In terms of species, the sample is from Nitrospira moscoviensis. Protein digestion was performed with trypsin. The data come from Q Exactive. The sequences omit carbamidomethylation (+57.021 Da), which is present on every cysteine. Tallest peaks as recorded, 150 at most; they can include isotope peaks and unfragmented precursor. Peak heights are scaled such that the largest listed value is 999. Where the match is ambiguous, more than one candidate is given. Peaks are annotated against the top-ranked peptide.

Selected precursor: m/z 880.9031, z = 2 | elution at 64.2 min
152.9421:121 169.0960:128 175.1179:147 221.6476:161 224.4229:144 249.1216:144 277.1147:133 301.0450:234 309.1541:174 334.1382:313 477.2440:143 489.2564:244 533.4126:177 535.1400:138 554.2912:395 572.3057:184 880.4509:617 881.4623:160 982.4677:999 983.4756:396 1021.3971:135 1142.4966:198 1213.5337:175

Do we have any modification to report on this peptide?
The answer is no.

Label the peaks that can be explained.
175.1179: y1 +R | 489.2564: y3 +WQ | 982.4677: y8 | 1142.4966: y9 +C | 1213.5337: y10 +A | 277.1147: b2 +FE | 334.1382: b3 +G | 249.1216: a2 | 983.4756: y8+i

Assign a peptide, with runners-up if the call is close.
FEGLTACPPPSDWQR (99%)

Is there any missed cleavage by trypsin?
Count: 0.

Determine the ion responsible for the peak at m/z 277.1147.
The m/z 277.1147 peak is b2, meaning the first 2 residues (FE), charge 1+.

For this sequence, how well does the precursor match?
Error in ppm: -4.1 (calculated m/z 880.9067).

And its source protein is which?
Mercuric reductase (merA, A0A0K2GIB4), residues 155 to 169.